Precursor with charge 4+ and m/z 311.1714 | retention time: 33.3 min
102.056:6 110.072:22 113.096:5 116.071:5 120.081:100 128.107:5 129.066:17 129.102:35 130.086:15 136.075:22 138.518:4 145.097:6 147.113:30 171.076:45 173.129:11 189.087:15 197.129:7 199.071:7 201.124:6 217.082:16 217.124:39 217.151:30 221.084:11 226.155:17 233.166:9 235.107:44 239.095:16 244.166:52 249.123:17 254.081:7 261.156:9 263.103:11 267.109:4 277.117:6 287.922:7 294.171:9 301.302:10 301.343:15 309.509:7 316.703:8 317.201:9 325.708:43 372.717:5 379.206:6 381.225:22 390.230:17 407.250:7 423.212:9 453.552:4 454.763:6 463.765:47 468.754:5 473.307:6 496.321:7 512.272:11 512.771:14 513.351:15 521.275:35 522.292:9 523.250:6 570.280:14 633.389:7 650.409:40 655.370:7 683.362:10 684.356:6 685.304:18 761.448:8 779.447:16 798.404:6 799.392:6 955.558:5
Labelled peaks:
m/z 147.113: y1+
m/z 244.166: y2+
m/z 513.351: y4+
m/z 650.409: y5+
m/z 325.708: y5++
m/z 779.447: y6+
m/z 390.230: y6++
m/z 463.765: y7++
m/z 309.509: y7+++
m/z 521.275: y8++
m/z 201.124: b2+
m/z 129.102: y1-H2O+
m/z 130.086: y1-NH3+
m/z 226.155: y2-H2O+
m/z 496.321: y4-NH3+
m/z 633.389: y5-NH3+
m/z 317.201: y5-NH3++
m/z 761.448: y6-H2O+
m/z 381.225: y6-H2O++
m/z 454.763: y7-H2O++
m/z 512.272: y8-H2O++
m/z 512.771: y8-NH3++
m/z 173.129: a2+
m/z 189.087: TD-CO internal
m/z 199.071: TD-H2O internal
m/z 217.082: TD internal
m/z 235.107: DF-CO internal
m/z 249.123: FE-CO internal
m/z 263.103: DF internal
m/z 267.109: EH internal
m/z 277.117: FE internal
m/z 407.250: HRI internal
m/z 423.212: EHR internal
m/z 570.280: FEHR internal
m/z 102.056: immonium E
m/z 110.072: immonium H
m/z 120.081: immonium F
Best candidate: VTDFEHRIPK (0.99)
Theoretical neutral mass: 1240.6564 Da
Error: +0.1 ppm
Backbone bonds with an ion: 7 of 9
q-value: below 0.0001
Source protein: ATP-dependent 6-phosphofructokinase, platelet type (Pfkp, Q9WUA3)
Residues: 737-746
Protein's organism: Mus musculus
Measured neutral mass: 1240.656 Da
Order taken from the database: V1-T2, R7-I8

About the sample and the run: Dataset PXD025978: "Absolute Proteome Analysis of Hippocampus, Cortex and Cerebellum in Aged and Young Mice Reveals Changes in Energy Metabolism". Taxon: Mus musculus. The sample: strain: C57BL/10J; extract: SDS lysate, MED FASP LysC and trypsin digest. Digested with trypsin. MS instrument: Q Exactive HF | fragmentation: HCD.